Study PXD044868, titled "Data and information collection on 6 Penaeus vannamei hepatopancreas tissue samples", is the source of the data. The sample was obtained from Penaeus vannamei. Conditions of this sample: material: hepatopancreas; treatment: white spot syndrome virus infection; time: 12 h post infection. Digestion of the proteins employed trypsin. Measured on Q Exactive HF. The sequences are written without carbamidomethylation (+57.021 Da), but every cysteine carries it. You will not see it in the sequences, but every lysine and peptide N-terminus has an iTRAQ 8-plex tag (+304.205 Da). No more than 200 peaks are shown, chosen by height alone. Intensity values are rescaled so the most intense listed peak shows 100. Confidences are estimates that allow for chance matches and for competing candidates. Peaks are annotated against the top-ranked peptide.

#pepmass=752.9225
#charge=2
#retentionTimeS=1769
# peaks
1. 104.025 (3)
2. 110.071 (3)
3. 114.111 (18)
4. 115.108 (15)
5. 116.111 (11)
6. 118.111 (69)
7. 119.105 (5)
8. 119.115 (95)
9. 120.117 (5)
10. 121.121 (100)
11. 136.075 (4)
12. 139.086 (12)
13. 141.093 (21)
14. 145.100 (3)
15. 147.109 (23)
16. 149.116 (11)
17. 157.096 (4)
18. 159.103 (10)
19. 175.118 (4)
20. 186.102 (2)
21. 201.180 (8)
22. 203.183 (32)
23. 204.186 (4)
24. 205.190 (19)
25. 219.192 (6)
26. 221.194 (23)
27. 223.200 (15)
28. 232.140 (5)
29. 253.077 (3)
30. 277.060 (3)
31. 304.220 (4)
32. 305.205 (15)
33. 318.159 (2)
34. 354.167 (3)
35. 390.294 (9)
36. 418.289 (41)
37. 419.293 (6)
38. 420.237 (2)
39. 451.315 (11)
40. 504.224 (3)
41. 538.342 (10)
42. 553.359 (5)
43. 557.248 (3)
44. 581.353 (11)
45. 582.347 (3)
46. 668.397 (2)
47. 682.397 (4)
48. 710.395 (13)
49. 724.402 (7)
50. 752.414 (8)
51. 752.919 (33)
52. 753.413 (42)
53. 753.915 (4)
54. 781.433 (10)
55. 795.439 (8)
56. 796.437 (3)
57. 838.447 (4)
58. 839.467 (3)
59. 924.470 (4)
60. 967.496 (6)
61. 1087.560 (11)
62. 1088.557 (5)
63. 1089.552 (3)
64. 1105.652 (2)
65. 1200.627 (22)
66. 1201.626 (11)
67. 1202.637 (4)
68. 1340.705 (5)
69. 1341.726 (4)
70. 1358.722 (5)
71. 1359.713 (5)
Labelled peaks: 451.315 (y1 +K), 538.342 (y2 +S), 724.402 (y4 +GE), 795.439 (y5 +A), 924.470 (y6 +E), 1087.560 (y7 +Y), 418.289 (b1 +L), 581.353 (b2 +Y), 710.395 (b3 +E), 781.433 (b4 +A), 838.447 (b5 +G), 967.496 (b6 +E), 390.294 (a1), 553.359 (a2), 682.397 (a3), 752.919 (precursor 2+), 136.075 (Imm-Y), 114.111 (reporter ion), 115.108 (reporter ion), 116.111 (reporter ion), 118.111 (reporter ion), 119.105 (reporter ion), 119.115 (reporter ion), 120.117 (reporter ion), 121.121 (reporter ion), 419.293 (b1 iso1), 796.437 (y5 iso1), 1088.557 (y7 iso1), 1089.552 (y7 iso2)
Putative IDs:
#1 LYEAGESK | 99%
Modified residues: only the fixed ones
Elemental formula: C53[13C]14H109N15[15N]2O21
Calculated mass: 1503.8394 Da
Intensity explained: 59%
Bond coverage: 7 of 7
From protein: Alpha-mannosidase (C7M84_021358, A0A3R7QZR3)
Location: 950-957
Organism: Penaeus vannamei
Precursor neutral mass: 1503.830 Da
Specificity: one end was not made by the enzyme